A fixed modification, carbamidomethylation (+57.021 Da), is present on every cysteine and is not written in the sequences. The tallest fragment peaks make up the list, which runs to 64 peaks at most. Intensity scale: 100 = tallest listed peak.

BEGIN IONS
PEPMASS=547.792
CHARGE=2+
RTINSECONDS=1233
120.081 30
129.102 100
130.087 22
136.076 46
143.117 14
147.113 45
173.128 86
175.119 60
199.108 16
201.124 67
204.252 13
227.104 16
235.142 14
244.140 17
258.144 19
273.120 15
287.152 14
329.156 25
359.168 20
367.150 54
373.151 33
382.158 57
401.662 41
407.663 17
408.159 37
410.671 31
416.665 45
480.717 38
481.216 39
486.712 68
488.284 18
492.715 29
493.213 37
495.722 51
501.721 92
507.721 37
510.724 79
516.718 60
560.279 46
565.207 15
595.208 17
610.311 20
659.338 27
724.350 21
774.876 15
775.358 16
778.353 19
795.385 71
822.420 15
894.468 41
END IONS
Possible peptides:
#1 SLVANKFCR	98%
Modifications: only the fixed ones; Formula: C47H79N15O13S; Calculated monoisotopic mass: 1093.5702 Da; Bonds covered: 5 of 8
Annotated peaks:
175.119 y1 +R
610.311 y4 +KFC
724.350 y5 +N
795.385 y6 +A
894.468 y7 +V
201.124 b2 +SL
778.353 y6-17
173.128 a2
120.081 imm(F)

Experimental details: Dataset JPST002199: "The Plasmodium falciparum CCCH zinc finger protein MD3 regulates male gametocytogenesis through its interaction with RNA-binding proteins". Experimental condition: organism: Plasmodium falciparum. Peptides were produced with trypsin as the protease. Fragmentation mode: HCD.